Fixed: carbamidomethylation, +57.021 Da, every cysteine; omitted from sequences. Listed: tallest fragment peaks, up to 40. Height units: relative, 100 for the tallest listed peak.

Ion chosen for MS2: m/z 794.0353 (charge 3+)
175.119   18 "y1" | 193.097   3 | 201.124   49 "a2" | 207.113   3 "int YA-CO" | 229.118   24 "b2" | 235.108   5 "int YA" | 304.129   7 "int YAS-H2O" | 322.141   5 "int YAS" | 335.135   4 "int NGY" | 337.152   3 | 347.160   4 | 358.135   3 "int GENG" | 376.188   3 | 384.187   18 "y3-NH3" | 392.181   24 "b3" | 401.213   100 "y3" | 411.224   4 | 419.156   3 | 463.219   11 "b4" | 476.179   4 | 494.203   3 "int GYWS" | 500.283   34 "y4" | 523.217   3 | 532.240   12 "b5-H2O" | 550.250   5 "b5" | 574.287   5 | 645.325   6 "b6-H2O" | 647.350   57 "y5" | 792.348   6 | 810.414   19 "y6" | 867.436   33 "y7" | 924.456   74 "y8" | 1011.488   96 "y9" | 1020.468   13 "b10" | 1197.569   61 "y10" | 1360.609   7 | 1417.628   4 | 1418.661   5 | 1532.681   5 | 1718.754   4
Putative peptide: DIYASLGENGYWSGGYFVPER, 99%
Modifications: none
Molecular formula: C110H150N26O34
Mass error: +1.4 ppm
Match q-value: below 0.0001

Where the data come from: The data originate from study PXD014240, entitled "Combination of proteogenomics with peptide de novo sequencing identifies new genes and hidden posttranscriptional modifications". Sample origin: Sordaria macrospora. The sample: strain: R19027 (wild type); genotype: wild type; genome: PRJNA391581; material: mycelium; time: 7 days; medium: BMM liquid medium; method: trypsin digestion, pH 8. For digestion, trypsin was used.